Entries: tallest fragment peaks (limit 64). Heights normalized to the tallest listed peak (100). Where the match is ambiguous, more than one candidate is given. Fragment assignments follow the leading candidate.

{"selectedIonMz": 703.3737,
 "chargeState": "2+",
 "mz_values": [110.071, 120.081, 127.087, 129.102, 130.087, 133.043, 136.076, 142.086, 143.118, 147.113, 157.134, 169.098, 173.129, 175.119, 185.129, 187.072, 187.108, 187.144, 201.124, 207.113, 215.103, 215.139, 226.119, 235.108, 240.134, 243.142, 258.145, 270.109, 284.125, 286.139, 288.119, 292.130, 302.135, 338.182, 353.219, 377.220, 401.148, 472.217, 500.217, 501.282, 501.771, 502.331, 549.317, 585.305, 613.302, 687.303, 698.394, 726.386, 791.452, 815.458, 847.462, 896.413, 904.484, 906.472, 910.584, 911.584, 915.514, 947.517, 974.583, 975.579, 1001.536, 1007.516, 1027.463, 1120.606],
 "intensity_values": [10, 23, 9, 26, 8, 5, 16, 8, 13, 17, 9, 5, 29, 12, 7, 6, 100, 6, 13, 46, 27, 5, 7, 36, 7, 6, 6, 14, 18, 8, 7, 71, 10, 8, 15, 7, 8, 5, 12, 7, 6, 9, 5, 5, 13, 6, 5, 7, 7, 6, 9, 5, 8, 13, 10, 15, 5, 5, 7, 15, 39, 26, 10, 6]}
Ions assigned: 147.113 y1, 847.462 y7, 904.484 y8, 1001.536 y9, 235.108 b2, 292.130 b3, 129.102 y1-H2O, 130.087 y1-NH3, 258.145 y2-H2O, 207.113 a2, 270.109 PGD internal, 401.148 PGDM internal, 500.217 PGDMV internal, 613.302 PGDMVL internal, 120.081 F immonium
Candidate: SFGLPGDMVLLEK
Reliability: 0.99
Modifications: none; Monoisotopic mass: 1404.7323 Da; Mass error: +0.4 ppm; Share of listed intensity explained: 38%; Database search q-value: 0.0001; Protein: Laminin subunit alpha-3 (LAMA3, Q16787); Species: Homo sapiens; Neutral mass: 1404.733 Da; Order not fixed by the main ion series: S1-F2, D7-E12

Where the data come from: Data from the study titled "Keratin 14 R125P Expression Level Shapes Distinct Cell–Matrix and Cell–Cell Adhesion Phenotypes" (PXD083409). The sample originates from Homo sapiens. Cells grown 72 h, crosslinked with DTBP, lysed in RIPA, cell bodies washed off, adhesion complexes scraped, acetone-precipitated, in-gel trypsin digested; nanoLC-MS/MS (UltiMate 3000, Q Exactive HF, 60 min gradient), Mascot/Scaffold spectral counting. The protease used was trypsin. The mass spectrometer used for acquisition was Q Exactive HF.